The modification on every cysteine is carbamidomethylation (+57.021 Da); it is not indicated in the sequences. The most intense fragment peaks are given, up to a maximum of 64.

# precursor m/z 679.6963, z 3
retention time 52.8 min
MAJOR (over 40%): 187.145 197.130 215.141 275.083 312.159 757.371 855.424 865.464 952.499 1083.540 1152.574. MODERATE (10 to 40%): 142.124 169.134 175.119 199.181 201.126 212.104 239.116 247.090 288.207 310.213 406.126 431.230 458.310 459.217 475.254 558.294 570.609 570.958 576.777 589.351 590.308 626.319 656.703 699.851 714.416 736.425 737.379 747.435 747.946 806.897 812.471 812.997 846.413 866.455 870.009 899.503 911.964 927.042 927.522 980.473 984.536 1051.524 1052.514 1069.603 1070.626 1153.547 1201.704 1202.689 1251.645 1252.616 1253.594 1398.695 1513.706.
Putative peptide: ITLPVDFVTADKFDE(me)NAK
Estimated probability: 0.70
Competing matches: ITLPVDFVTADKFDENAK(me), probability 0.10; ITLPVDFVTADK(me)FDENAK, probability 0.05
The peaks do not settle the modification site.
Taxon: Homo sapiens | Observed mass: 2036.067 Da
Peak identities, taking the likeliest candidate:
  187.145 a2
  197.130 b2-H2O
  201.126 y2-NH3
  215.141 b2
  310.213 b3-H2O
  312.159 int. PVD
  475.254 y4
  558.294 int. PVDFV
  576.777 y10^2
  626.319 y11^2
  699.851 y12^2
  757.371 y13^2
  806.897 y14^2
  846.413 y15-H2O^2
  855.424 y15^2
  911.964 y16^2
  980.473 y8
  1051.524 y9
  1152.574 y10
  1251.645 y11
  1398.695 y12
  1513.706 y13

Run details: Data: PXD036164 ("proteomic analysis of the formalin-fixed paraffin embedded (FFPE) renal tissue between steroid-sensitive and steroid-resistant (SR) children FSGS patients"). In terms of species, the sample is from Homo sapiens. Conditions of this sample: material: kidney biopsy, formalin-fixed paraffin-embedded; clinical group: focal segmental glomerulosclerosis (children). Proteins were subjected to digestion with trypsin. Note that the data were acquired on Q Exactive HF with HCD fragmentation.